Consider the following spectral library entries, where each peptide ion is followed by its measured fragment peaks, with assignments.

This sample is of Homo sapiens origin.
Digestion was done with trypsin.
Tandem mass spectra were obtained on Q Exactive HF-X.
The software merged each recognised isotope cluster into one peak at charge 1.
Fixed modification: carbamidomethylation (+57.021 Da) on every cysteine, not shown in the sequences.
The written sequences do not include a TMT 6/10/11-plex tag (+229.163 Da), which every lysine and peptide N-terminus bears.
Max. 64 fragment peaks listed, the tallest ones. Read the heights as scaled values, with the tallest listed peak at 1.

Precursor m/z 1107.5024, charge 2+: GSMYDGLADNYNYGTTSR
[
112.087 Th, 0.027 = immonium R-NH3
136.076 Th, 0.079 = immonium Y
158.092 Th, 0.041 = y1-NH3
175.119 Th, 0.123 = y1
176.159 Th, 0.015
186.153 Th, 0.017
188.160 Th, 0.018
230.170 Th, 0.163 = intact tag
230.177 Th, 0.016
245.124 Th, 0.047 = y2-NH3
250.119 Th, 0.014 = internal NY-CO
259.196 Th, 0.041 = a1
262.151 Th, 0.036 = y2
278.114 Th, 0.047 = internal NY
287.191 Th, 0.082 = b1
346.172 Th, 0.024 = y3-NH3
346.228 Th, 0.084 = a2
363.198 Th, 0.029 = y3
374.223 Th, 0.186 = b2
464.246 Th, 0.015 = y4
477.269 Th, 0.113 = a3
477.735 Th, 0.015
504.242 Th, 0.017 = y5-NH3
505.264 Th, 0.174 = b3
521.267 Th, 0.067 = y5
640.333 Th, 0.075 = a4
668.330 Th, 0.086 = b4
684.332 Th, 0.039 = y6
685.351 Th, 0.027
711.370 Th, 0.033
781.347 Th, 0.051 = y7-NH3
783.355 Th, 0.604 = b5
798.374 Th, 0.047 = y7
840.376 Th, 0.156 = b6
925.465 Th, 0.083 = a7
953.461 Th, 0.143 = b7
961.438 Th, 0.036 = y8
1024.498 Th, 0.065 = b8
1031.452 Th, 0.023
1058.459 Th, 0.065 = y9-NH3
1075.479 Th, 0.478 = y9
1139.525 Th, 0.222 = b9
1173.480 Th, 0.017 = y10-NH3
1190.507 Th, 0.063 = y10
1253.566 Th, 0.069 = b10
1261.545 Th, 0.096 = y11
1374.630 Th, 0.026 = y12
1387.625 Th, 0.052
1414.625 Th, 0.059 = y13-NH3
1416.629 Th, 0.022 = b11
1431.648 Th, 0.471 = y13
1530.664 Th, 0.055 = b12
1546.675 Th, 0.071 = y14
1709.745 Th, 0.045 = y15
1841.778 Th, 0.019
1928.817 Th, 0.021
2039.848 Th, 0.029
2042.860 Th, 0.020
2056.869 Th, 0.121
2058.858 Th, 0.019
2059.881 Th, 0.074
2170.967 Th, 0.047
2196.979 Th, 0.213
2213.996 Th, 1.000 = precursor
]
Certainty: 99%

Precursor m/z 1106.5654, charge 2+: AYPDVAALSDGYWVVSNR
[
115.087 Th, 0.034 = internal AA-CO
136.076 Th, 0.068 = immonium Y
138.055 Th, 0.139
143.082 Th, 0.115 = internal AA
158.093 Th, 0.031 = y1-NH3
159.092 Th, 0.100 = immonium W
168.066 Th, 0.051
173.150 Th, 0.055
175.119 Th, 0.160 = y1
175.156 Th, 0.031
186.153 Th, 0.049
188.160 Th, 0.040
213.087 Th, 0.051 = internal PD
230.170 Th, 0.825 = intact tag
242.150 Th, 0.037 = internal VAA
273.212 Th, 0.351 = a1
286.140 Th, 0.037 = internal DVA
301.207 Th, 1.000 = b1
312.156 Th, 0.056 = internal PDV
314.171 Th, 0.047
329.239 Th, 0.033
357.177 Th, 0.255 = internal DVAA
376.194 Th, 0.083 = y3
376.275 Th, 0.067
383.193 Th, 0.045 = internal PDVA
406.325 Th, 0.059
428.214 Th, 0.090
436.276 Th, 0.332 = a2
454.228 Th, 0.034 = internal PDVAA
459.250 Th, 0.043
463.308 Th, 0.052
464.271 Th, 0.788 = b2
475.263 Th, 0.048 = y4
520.330 Th, 0.143
645.830 Th, 0.034
676.351 Th, 0.596 = b4
684.985 Th, 0.056
706.013 Th, 0.031
760.408 Th, 0.057 = y6
775.421 Th, 0.059 = b5
787.489 Th, 0.159
808.482 Th, 0.056
846.456 Th, 0.096 = b6
917.493 Th, 0.131 = b7
980.495 Th, 0.872 = y8
986.565 Th, 0.048
1045.640 Th, 0.039
1085.636 Th, 0.093
1098.633 Th, 0.117
1182.552 Th, 0.107 = y10
1201.766 Th, 0.629
1232.637 Th, 0.084 = b10
1295.637 Th, 0.057 = y11
1316.792 Th, 0.095
1366.675 Th, 0.164 = y12
1437.706 Th, 0.182 = y13
1452.718 Th, 0.067 = b12
1536.777 Th, 0.243 = y14
1671.977 Th, 0.071
1748.855 Th, 0.423 = y16
1856.098 Th, 0.144
1912.918 Th, 0.049
2056.997 Th, 0.127
2212.121 Th, 0.746 = precursor
]
Certainty: 99%

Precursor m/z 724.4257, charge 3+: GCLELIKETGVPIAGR
[
110.071 Th, 0.058
112.087 Th, 0.027 = immonium R-NH3
120.081 Th, 0.031
136.076 Th, 0.032
158.092 Th, 0.053 = y1-NH3
173.150 Th, 0.045
175.119 Th, 0.140 = y1
175.156 Th, 0.020
176.160 Th, 0.030
183.149 Th, 0.056
186.153 Th, 0.028
188.160 Th, 0.039
211.144 Th, 0.037
213.611 Th, 0.020
215.114 Th, 0.024 = y2-NH3
230.170 Th, 0.557 = intact tag
232.140 Th, 0.028 = y2
282.181 Th, 0.030 = internal PIA
286.151 Th, 0.042 = y3-NH3
287.192 Th, 0.034 = b1
303.177 Th, 0.029 = y3
315.259 Th, 0.159
343.254 Th, 0.474
376.275 Th, 0.070
419.227 Th, 0.024 = a2
428.343 Th, 0.061
447.222 Th, 0.049 = b2
456.338 Th, 0.255
496.287 Th, 0.041 = y5-NH3
513.314 Th, 0.127 = y5
543.370 Th, 0.085
560.307 Th, 0.032 = b3
561.381 Th, 0.075
669.405 Th, 0.039 = y7
689.349 Th, 0.125 = b4
770.451 Th, 0.083 = y8
802.433 Th, 0.093 = b5
899.494 Th, 0.058 = y9
915.517 Th, 0.055 = b6
1099.634 Th, 0.020
1244.779 Th, 0.020 = a7
1256.755 Th, 0.104 = y10
1272.776 Th, 0.070 = b7
1369.837 Th, 0.049 = y11
1373.825 Th, 0.025 = a8
1401.818 Th, 0.052 = b8
1447.882 Th, 1.000
1482.922 Th, 0.065 = y12
1502.867 Th, 0.045 = b9
1559.887 Th, 0.184 = b10
1611.963 Th, 0.041 = y13
1630.960 Th, 0.098 = a11
1658.956 Th, 0.160 = b11
1725.050 Th, 0.022 = y14
1765.982 Th, 0.027
1856.007 Th, 0.042
1861.025 Th, 0.043
1942.100 Th, 0.057
1971.124 Th, 0.022
1997.119 Th, 0.100
2014.137 Th, 0.656
2127.237 Th, 0.028
2153.252 Th, 0.038
2172.266 Th, 0.946
]
Certainty: 99%